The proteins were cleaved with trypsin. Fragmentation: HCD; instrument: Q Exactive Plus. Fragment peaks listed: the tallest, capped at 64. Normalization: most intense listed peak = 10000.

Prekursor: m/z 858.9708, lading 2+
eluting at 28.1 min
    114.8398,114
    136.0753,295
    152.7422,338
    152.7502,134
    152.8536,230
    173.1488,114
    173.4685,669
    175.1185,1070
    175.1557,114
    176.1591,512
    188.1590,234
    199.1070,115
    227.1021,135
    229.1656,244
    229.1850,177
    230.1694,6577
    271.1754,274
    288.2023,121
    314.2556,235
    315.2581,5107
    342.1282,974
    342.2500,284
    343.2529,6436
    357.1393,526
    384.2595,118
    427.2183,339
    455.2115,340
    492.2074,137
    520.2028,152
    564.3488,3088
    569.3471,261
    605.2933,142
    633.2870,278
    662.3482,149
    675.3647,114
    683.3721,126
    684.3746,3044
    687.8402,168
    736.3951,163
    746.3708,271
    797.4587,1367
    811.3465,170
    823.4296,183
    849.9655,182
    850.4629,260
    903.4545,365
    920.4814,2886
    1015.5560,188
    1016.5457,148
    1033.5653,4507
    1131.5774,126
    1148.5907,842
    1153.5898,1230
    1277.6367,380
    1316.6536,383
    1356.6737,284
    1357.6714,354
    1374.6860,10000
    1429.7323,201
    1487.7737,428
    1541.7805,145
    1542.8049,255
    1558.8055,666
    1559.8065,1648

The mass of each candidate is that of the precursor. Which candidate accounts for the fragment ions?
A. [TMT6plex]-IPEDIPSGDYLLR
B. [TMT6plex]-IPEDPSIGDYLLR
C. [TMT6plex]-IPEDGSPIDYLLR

Answer: A
The b and y ions that match come to 18 for A, 16 for B and 15 for C.

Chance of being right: 0.99
Ions assigned: 136.0753 immonium Y, 175.1185 y_1, 199.1070 int(PE-28), 227.1021 int(PE), 230.1694 intact tag, 271.1754 y_2-17, 288.2023 y_2, 315.2581 a_1, 342.1282 int(PED), 343.2529 b_1, 357.1393 int(PSGD), 384.2595 y_3-17, 455.2115 int(PEDI), 520.2028 int(PSGDY), 564.3488 y_4, 569.3471 b_3, 633.2870 int(PSGDYL), 662.3482 y_5-17, 684.3746 b_4, 687.8402 y_12(2+), 736.3951 y_6, 797.4587 b_5, 823.4296 y_7, 849.9655 precursor-18(2+), 850.4629 precursor-17(2+), 903.4545 y_8-17, 920.4814 y_8, 1015.5560 y_9-18, 1016.5457 y_9-17, 1033.5653 y_9, 1148.5907 y_10, 1153.5898 b_9, 1277.6367 y_11, 1316.6536 b_10, 1356.6737 y_12-18, 1357.6714 y_12-17, 1374.6860 y_12, 1429.7323 b_11